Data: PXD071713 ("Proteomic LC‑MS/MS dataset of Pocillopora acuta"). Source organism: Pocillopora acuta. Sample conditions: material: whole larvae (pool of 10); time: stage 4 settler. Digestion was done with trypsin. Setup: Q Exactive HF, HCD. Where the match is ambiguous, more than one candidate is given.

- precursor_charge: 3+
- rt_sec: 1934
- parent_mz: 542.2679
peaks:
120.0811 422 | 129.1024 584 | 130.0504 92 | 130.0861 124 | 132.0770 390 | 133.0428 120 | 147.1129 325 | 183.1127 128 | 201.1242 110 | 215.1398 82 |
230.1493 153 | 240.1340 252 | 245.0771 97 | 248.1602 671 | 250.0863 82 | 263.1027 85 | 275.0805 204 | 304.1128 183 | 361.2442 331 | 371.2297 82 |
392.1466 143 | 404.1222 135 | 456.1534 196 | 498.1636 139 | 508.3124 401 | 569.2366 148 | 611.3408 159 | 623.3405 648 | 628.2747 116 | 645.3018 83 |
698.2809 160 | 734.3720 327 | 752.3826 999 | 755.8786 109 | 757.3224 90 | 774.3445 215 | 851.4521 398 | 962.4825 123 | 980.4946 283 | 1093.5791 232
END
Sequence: NC(cam)EKIEVEDFLTK 99%
Formula: C70H113N17O25S
Mass error: +0.3 ppm
Backbone bonds with an ion: 12 of 12
Protein match: Uncharacterized protein (pdam_00002946, A0A3M6U8U5)
Location: 73-85
Measured neutral mass: 1623.782 Da
Fragment annotation:
752.3826: y6
248.1602: y2
623.3405: y5
129.1024: y1-H2O
120.0811: imm F
508.3124: y4
851.4521: y7
361.2442: y3
734.3720: y6-H2O
147.1129: y1
980.4946: y8
1093.5791: y9
774.3445: b6
275.0805: b2
611.3408: y10²⁺
230.1493: y2-H2O
392.1466: int EDF
404.1222: b3
130.0861: y1-NH3
962.4825: y8-H2O
133.0428: imm C(cam)
628.2747: b5-NH3
755.8786: y12²⁺
245.0771: int ED
757.3224: b6-NH3
263.1027: int DF
645.3018: b5
371.2297: int EKI
215.1398: int LT